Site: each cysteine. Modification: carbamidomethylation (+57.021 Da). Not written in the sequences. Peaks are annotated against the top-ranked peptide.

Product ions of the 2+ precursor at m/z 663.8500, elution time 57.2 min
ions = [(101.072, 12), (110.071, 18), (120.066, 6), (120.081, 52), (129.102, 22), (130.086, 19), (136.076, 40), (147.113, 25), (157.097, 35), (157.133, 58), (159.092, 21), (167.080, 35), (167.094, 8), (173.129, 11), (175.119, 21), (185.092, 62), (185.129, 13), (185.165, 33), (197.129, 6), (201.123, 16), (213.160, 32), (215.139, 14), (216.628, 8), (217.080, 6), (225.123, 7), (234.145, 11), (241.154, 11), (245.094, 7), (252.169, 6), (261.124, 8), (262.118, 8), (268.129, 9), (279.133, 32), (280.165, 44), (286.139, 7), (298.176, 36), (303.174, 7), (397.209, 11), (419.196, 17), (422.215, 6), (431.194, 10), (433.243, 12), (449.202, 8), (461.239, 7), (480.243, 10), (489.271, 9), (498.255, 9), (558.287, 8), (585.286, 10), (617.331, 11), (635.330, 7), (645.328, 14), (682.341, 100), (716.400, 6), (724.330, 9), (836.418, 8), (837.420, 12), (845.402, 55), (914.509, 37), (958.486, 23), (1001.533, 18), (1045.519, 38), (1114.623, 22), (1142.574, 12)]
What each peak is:
- y1 +K, 147.113
- y2 +S, 234.145
- y3 +Y, 397.209
- y4 +T, 498.255
- y5 +S, 585.286
- y6 +P, 682.341
- y7 +Y, 845.402
- y8 +I, 958.486
- y9 +S, 1045.519
- y10 +P, 1142.574
- b2 +AL, 185.129
- y1-H2O, 129.102
- y1-NH3, 130.086
- y4-H2O, 480.243
- a2, 157.133
- PST-H2O internal, 268.129
- LPS-H2O internal, 280.165
- PST internal, 286.139
- LPS internal, 298.176
- YPST internal, 449.202
- PSIY internal, 461.239
- PSIYPS internal, 645.328
- imm. Y, 136.076
Call: ALPSIYPSTYSK
Probability: 99%
Modified residues: none
Calculated monoisotopic mass: 1325.6867 Da
Mass error: -1.0 ppm
Intensity explained: 46%
Bond coverage: 10 of 11
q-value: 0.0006
Precursor neutral mass: 1325.685 Da
Cleavage: one end was not made by the enzyme

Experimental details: Source organism: Homo sapiens. The peptides come from proteins digested with trypsin. Precursors were fragmented using HCD; instrument: Q Exactive HF.